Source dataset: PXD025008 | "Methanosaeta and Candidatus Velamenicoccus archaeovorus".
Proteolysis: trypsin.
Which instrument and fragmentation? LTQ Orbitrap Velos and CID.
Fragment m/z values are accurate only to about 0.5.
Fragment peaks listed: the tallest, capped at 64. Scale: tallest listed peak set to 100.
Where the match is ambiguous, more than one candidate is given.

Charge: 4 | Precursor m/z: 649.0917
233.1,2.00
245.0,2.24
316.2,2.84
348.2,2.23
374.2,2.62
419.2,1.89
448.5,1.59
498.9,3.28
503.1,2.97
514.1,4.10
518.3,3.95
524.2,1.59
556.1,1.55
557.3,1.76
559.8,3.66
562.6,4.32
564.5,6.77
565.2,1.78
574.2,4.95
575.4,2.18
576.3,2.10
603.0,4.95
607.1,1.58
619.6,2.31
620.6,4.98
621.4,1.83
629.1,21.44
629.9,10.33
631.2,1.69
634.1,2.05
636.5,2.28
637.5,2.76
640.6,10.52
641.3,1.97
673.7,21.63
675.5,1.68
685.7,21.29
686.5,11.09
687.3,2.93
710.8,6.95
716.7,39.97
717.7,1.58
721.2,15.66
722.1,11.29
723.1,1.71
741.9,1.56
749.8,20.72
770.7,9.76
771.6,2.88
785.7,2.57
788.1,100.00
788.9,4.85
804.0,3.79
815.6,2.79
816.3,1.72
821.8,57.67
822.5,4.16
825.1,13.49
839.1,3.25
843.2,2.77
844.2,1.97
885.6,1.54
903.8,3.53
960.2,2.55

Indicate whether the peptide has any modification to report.
No.

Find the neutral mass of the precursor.
2592.338 Da; that is (m/z − 1.00728) times 4.

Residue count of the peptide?
23 residues long.

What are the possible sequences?
MTDVEVIEHPGAALIVPFLDRDR
Confidence: 0.98
Lower-ranked matches: nothing close

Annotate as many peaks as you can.
821.8 [y6+], 903.8 [y16++], 673.7 [y18+++], 716.7 [y19+++], 749.8 [y20+++], 788.1 [y21+++], 640.6 [b12++], 770.7 [y14++ or b7-H2O+]

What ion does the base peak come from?
The ion y21+++ accounts for m/z 788.1: the last 21 residues (DVEVIEHPGAALIVPFLDRDR), charge 3+.